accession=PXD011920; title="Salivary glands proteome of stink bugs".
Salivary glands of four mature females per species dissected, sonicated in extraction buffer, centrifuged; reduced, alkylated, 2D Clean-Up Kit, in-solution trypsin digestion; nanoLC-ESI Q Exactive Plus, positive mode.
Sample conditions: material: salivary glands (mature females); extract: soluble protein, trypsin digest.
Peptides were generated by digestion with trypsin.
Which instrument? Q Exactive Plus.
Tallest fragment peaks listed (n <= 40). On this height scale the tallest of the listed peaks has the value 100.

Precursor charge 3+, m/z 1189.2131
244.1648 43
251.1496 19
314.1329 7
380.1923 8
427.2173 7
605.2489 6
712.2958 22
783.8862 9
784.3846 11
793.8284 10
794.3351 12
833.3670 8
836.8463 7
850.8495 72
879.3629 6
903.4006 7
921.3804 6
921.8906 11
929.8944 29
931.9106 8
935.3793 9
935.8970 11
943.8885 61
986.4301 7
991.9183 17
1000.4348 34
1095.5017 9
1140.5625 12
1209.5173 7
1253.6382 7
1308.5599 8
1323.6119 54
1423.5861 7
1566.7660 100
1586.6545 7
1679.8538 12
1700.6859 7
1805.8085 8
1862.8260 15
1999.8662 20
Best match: HIEMGTSSHNDVDYNWLPSEIYNEYVLDPK (strong)
Chemical formula: C159H229N39O53S; Error: +0.9 ppm; Cleavages seen: 12 of 29; Observed mass: 3564.617 Da
Labelled peaks:
y2 244.1648
b2 251.1496
int. PSE 314.1329
b3 380.1923
int. LPSE 427.2173
b11 2+ 605.2489
b13 2+ 712.2958
y13 2+ 783.8862
y13 2+ isotope 784.3846
b14 2+ 793.8284
b14 2+ isotope 794.3351
b15 2+ 850.8495
b16-NH3 2+ 935.3793
b16 2+ 943.8885
b17-NH3 2+ 991.9183
b17 2+ 1000.4348
y9 1140.5625
y10 1253.6382
b12 1308.5599
b13 1423.5861
y13 1566.7660
b14 1586.6545
y14 1679.8538
b15 1700.6859
b17 1999.8662